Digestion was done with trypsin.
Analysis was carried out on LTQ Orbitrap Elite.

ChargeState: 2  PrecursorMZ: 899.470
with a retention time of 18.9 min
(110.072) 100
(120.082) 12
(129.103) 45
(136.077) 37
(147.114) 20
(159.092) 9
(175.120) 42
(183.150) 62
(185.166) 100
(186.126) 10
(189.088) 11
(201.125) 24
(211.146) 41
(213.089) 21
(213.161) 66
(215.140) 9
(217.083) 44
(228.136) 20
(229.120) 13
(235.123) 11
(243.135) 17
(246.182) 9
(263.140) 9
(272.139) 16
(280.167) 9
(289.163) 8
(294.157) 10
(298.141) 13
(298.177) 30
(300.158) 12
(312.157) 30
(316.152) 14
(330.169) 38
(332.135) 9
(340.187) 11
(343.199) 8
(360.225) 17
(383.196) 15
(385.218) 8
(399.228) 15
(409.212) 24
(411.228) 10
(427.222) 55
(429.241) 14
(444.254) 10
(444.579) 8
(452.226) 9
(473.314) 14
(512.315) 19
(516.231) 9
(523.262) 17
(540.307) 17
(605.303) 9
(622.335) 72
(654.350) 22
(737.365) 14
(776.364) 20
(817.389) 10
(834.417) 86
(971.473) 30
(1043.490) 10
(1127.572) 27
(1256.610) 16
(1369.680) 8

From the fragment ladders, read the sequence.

Precursor m/z 899.470, charge 2+, neutral mass 1796.925 Da.

Reading the y ions from the C-terminus, with water plus a proton (19.018) as the start:
y1 175.120: +156.102 = R
y2 289.163: +114.043 = N
y3 452.226: +163.063 = Y
y4 523.262: +71.036 = A
y5 622.335: +99.073 = V
y6 737.365: +115.030 = D
y7 834.417: +97.052 = P
y8 971.473: +137.056 = H
y? 1127.572: +156.099 = tentatively R, or G + V, order unknown
y? 1256.610: +129.038 = E
y? 1369.680: +113.070 = L/I
How far from the last y ion to MH+? 428.25 = residues left unassigned

b series, N-terminal end first, starting from the mass of a proton (1.007):
b2 213.161: +212.154 = tentatively L/I + V, order unknown
b4 429.241: +216.080 = tentatively D + T, or E + S, order unknown

Reading, N- to C-terminus: [212.154 Da][216.080 Da]LE[156.099 Da]HPDVAYNR (unresolved stretches are given as masses). Each L may be isoleucine.

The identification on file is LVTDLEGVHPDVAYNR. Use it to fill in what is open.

212.154: LV, 212.152 by calculation
216.080: TD, 216.075 by calculation
156.099: GV, 156.090 by calculation
Total: 1796.906 Da calculated, 1796.925 Da from the precursor.

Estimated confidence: confident, 99%
Fragment assignments: y(1) at 175.120 | y(2) at 289.163 | y(3) at 452.226 | y(4) at 523.262 | y(5) at 622.335 | y(6) at 737.365 | y(7) at 834.417 | y(8) at 971.473 | y(10) at 1127.572 | y(11) at 1256.610 | y(12) at 1369.680 | b(2) at 213.161 | b(4) at 429.241 | y(2)-NH3 at 272.139 | y(5)-NH3 at 605.303 | y(7)-NH3 at 817.389 | b(4)-H2O at 411.228 | a(2) at 185.166 | TD-CO internal at 189.088 | VT internal at 201.125 | PD internal at 213.089 | LE-CO internal at 215.140 | TD internal at 217.083 | DL internal at 229.120 | HP internal at 235.123 | LE internal at 243.135 | GVH internal at 294.157 | VTD-H2O internal at 298.141 | LEG internal at 300.158 | PDV internal at 312.157 | VTD internal at 316.152 | TDL internal at 330.169 | PDVA internal at 383.196 | LEGV internal at 399.228 | imm. H at 110.072 | imm. Y at 136.077